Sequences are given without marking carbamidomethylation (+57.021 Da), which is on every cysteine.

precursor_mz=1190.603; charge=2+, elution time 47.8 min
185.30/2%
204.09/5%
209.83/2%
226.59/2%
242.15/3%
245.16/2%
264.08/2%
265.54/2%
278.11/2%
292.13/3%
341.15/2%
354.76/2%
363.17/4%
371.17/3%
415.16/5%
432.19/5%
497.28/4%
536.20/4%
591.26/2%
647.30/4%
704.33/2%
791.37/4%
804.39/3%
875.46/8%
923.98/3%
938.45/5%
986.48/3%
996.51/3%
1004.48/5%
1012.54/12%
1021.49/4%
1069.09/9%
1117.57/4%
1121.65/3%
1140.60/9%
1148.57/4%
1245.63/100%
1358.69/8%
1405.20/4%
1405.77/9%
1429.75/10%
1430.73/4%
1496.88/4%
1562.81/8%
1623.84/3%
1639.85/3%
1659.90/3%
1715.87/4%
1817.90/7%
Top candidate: QYASLTGTQALPPLFSLGYHQS picked at isotope +1
Probability: 90%
Next best: n/a
Modifications: none
Intensity explained: 49%
From protein: Neutral alpha-glucosidase AB (GANAB, Q14697)
Location: 378-399
Species: Homo sapiens
Residues whose order the peaks leave open: Q1-Y2, S4-T6, G7-Q9, P13-F15, L17-Y19, H20-S22
Fragment assignments: 371.17 -> y3, 704.33 -> y6, 791.37 -> y7, 1148.57 -> y10, 1245.63 -> y11, 1429.75 -> y13, 1715.87 -> y16, 292.13 -> b2, 363.17 -> b3, 1021.49 -> b10, 432.19 -> b4-H2O, 647.30 -> b6-NH3, 804.39 -> b8-H2O

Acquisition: The biological source of the sample is Homo sapiens. Peptide fragmentation: HCD.